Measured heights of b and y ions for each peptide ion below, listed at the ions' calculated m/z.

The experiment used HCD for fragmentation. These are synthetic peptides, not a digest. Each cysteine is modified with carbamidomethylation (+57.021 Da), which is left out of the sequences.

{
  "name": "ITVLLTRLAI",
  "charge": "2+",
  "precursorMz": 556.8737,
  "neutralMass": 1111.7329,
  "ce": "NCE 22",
  "mz": [132.102,203.139,215.139,314.207,316.223,399.266,400.274,427.292,449.808,455.808,472.324,491.326,500.332,540.376,573.372,641.423,686.456,797.524,799.540,898.608,910.608,981.646,999.656],
  "intensity": [36,49,100,40,12,55,2,58,43,54,22,93,7,19,84,4,80,17,62,57,29,25,13],
  "ann": ["y1","y2","b2","b3","y3","b7^2","y7^2","b4","y8^2","b8^2","y4","b9^2","y9^2","b5","y5","b6","y6","b7","y7","y8","b8","b9","y9"]
}

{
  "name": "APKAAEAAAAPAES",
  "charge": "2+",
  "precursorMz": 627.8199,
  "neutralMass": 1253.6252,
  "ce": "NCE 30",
  "mz": [106.050,169.097,235.092,297.192,306.130,355.695,368.229,391.214,403.182,426.732,439.266,474.219,475.259,510.777,568.309,575.299,639.346,710.383,781.420,852.457,949.510,1020.547],
  "intensity": [3,30,12,3,4,5,6,15,100,9,7,12,9,3,8,2,11,17,29,75,1,7],
  "ann": ["y1","b2","y2","b3","y3","b8^2","b4","b9^2","y4","b10^2","b5","y5","b11^2","b12^2","b6","b13^2","b7","b8","b9","b10","b11","b12"]
}

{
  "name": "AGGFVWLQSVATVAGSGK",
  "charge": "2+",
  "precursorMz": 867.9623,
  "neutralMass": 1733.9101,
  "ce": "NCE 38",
  "mz": [129.066,147.113,186.087,204.134,291.166,333.156,348.188,419.225,432.224,518.293,618.303,619.341,690.378,731.388,789.446,859.446,876.479,1004.537,1117.621,1303.700,1402.769],
  "intensity": [7,8,29,21,26,66,57,100,27,39,19,44,55,12,19,2,40,32,27,12,1],
  "ann": ["b2","y1","b3","y2","y3","b4","y4","y5","b5","y6","b6","y7","y8","b7","y9","b8","y10","y11","y12","y13","y14"]
}

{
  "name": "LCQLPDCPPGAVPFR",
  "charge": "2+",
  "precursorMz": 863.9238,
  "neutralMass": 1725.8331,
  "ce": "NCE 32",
  "mz": [175.119,274.122,402.181,419.240,420.740,515.265,518.309,606.795,646.367,663.337,743.420,840.473,887.375,1000.503,1115.530,1212.583,1325.667,1453.726],
  "intensity": [3,26,45,20,3,9,4,6,1,3,5,26,1,23,4,100,9,5],
  "ann": ["y1","b2","b3","y3","y8^2","b4","y4","y11^2","y6","y12^2","y7","y8","b7","y9","y10","y11","y12","y13"]
}

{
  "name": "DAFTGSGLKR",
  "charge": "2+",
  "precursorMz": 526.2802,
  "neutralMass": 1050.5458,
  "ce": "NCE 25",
  "mz": [187.071,334.140,359.714,433.248,435.187,468.767,560.352,617.373,718.421,865.489],
  "intensity": [20,20,30,100,10,40,10,50,60,10],
  "ann": ["b2","b3","y7^2","y8^2","b4","y9^2","y5","y6","y7","y8"]
}

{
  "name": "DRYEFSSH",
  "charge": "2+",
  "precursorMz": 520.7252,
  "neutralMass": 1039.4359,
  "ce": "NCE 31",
  "mz": [156.077,243.109,272.135,330.141,463.212,477.209,564.241,606.252,711.310,769.315,798.342,885.374],
  "intensity": [100,21,3,6,23,5,15,3,13,4,20,50],
  "ann": ["y1","y2","b2","y3","y7^2","y4","b4","y5","b5","y6","b6","b7"]
}

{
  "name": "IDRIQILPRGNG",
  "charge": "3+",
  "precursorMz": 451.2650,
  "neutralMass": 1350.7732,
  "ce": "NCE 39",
  "mz": [229.118,313.685,385.219,403.205,498.303,500.258,562.338,613.342,619.852,626.362,726.426,739.446,854.484,967.568],
  "intensity": [2,3,16,4,10,100,10,18,27,48,10,19,4,2],
  "ann": ["b2","b5^2","b3","y4","b4","y5","y10^2","y6","y11^2","b5","y7","b6","y8","y9"]
}

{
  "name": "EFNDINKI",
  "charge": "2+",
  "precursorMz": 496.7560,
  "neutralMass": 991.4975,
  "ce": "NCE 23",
  "mz": [132.102,260.197,277.118,358.701,374.240,487.324,602.351,619.272,716.394,863.462],
  "intensity": [58,40,25,19,83,45,44,8,100,10],
  "ann": ["y1","y2","b2","y6^2","y3","y4","y5","b5","y6","y7"]
}

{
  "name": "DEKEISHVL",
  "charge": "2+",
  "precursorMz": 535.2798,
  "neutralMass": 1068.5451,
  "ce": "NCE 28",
  "mz": [132.102,231.170,245.077,368.229,373.172,413.245,420.198,455.261,469.733,477.766,502.214,568.345,615.298,697.388,702.330,825.483,839.389,938.458],
  "intensity": [2,17,11,6,3,31,100,13,50,29,9,11,6,20,8,11,31,1],
  "ann": ["y1","y2","b2","y3","b3","y7^2","b7^2","y4","b8^2","y8^2","b4","y5","b5","y6","b6","y7","b7","b8"]
}

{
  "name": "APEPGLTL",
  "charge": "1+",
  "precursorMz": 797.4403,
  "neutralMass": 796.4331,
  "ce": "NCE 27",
  "mz": [169.097,233.150,298.140,452.214,500.308,565.298,629.350,666.346,726.403],
  "intensity": [2,1,3,3,100,23,4,13,5],
  "ann": ["b2","y2","b3","b5","y5","b6","y6","b7","y7"]
}

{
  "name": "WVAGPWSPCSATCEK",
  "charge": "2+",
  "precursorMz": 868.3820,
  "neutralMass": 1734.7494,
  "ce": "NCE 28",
  "mz": [147.113,276.155,286.155,357.192,414.214,436.186,537.234,608.271,661.779,690.290,695.303,697.346,725.808,775.342,784.378,855.333,952.386,1039.418,1225.498,1322.550,1379.572,1450.609],
  "intensity": [2,1,33,12,6,8,9,5,28,20,8,6,20,4,5,3,100,47,8,27,25,35],
  "ann": ["y1","y2","b2","b3","b4","y3","y4","y5","y11^2","y12^2","y6","b6","y13^2","y14^2","b7","y7","y8","y9","y10","y11","y12","y13"]
}